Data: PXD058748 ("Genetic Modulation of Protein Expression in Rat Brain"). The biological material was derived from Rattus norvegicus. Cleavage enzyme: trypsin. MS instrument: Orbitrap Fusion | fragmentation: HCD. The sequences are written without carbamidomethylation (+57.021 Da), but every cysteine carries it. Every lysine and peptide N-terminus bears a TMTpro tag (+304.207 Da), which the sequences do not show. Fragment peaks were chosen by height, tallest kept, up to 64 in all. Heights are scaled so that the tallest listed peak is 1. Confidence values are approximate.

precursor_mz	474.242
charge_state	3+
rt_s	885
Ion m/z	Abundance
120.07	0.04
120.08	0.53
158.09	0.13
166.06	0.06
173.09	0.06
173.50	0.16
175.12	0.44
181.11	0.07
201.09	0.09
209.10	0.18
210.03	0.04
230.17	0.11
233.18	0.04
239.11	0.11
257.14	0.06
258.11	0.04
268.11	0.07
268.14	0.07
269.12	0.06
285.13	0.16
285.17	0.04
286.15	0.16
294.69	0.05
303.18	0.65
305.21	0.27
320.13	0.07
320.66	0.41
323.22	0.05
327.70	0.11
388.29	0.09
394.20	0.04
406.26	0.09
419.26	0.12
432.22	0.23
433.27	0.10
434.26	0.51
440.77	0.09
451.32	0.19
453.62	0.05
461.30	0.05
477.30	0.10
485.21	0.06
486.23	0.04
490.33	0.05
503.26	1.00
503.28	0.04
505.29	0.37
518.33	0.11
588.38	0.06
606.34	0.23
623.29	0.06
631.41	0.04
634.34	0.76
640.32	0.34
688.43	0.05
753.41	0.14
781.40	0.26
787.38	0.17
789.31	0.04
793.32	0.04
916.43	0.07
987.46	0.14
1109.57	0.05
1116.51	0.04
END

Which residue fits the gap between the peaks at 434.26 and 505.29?
Spacing 71.03 -> alanine (A), residue mass 71.04.

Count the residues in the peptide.
9 residues long.

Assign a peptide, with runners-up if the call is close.
EAEFHAEQR (near certain)

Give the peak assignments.
175.12 (y1); 303.18 (y2); 432.22 (y3); 503.26 (y4); 640.32 (y5); 320.66 (y5^2); 787.38 (y6); 394.20 (y6^2); 916.43 (y7); 987.46 (y8); 434.26 (b1); 505.29 (b2); 634.34 (b3); 781.40 (b4); 158.09 (y1-17); 285.17 (y2-18); 286.15 (y2-17); 486.23 (y4-17); 623.29 (y5-17); 406.26 (a1); 477.30 (a2); 606.34 (a3); 753.41 (a4); 173.09 (internal AE-28); 181.11 (internal HA-28); 201.09 (internal AE); 209.10 (internal HA); 257.14 (internal FH-28); 258.11 (internal EQ); 285.13 (internal FH); 485.21 (internal AEFH); 120.08 (immonium F); 305.21 (intact tag)

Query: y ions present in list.
y1, y2, y3, y4, y5, y6, y7 and y8.

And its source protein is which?
Unc-79 homolog, NALCN channel complex subunit (Unc79, A0A8I5ZNV0), residues 482 to 490.